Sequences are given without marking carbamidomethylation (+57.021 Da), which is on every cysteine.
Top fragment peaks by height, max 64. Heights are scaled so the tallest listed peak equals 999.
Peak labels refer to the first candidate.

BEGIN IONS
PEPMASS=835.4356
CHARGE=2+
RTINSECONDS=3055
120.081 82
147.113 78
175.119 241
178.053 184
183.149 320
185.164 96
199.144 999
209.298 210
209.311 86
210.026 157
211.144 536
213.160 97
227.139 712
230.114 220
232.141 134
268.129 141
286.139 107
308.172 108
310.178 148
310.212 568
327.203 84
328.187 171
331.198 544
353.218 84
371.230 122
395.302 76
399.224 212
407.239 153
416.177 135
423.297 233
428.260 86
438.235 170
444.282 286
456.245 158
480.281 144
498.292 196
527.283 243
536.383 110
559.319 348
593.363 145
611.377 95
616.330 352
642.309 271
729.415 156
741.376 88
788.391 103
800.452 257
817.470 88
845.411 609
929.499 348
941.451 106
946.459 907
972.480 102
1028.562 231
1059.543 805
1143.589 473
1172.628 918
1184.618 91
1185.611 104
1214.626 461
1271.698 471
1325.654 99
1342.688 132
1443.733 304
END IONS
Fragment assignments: y1 at 147.113; y3 at 331.198; y4 at 444.282; y6 at 616.330; y7 at 729.415; y8 at 800.452; y9 at 929.499; y10 at 1028.562; y11 at 1143.589; y12 at 1214.626; y13 at 1342.688; y14 at 1443.733; b2 at 227.139; b3 at 328.187; b4 at 456.245; b5 at 527.283; b6 at 642.309; b7 at 741.376; b9 at 941.451; y13-NH3 at 1325.654; b3-H2O at 310.178; b4-H2O at 438.235; a2 at 199.144; internal LP-CO at 183.149; internal LP at 211.144; internal TQ at 230.114; internal ADV at 286.139; internal IGDL at 399.224; internal TQAD at 416.177
Best match: (+26)-SLTQADVEAIGDLPSK
Probability correct: 0.75

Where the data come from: Sample source (organism): Synechocystis sp. PCC 6803 substr. GT-I. Recorded for this sample: strain: PCC 6803 substrain GT-I; material: cells; medium: BG-11; setting: turbidostat photobioreactor, artificial day-night light regime, 7% CO2. The proteins were cleaved with trypsin. Setup: Q Exactive HF, HCD.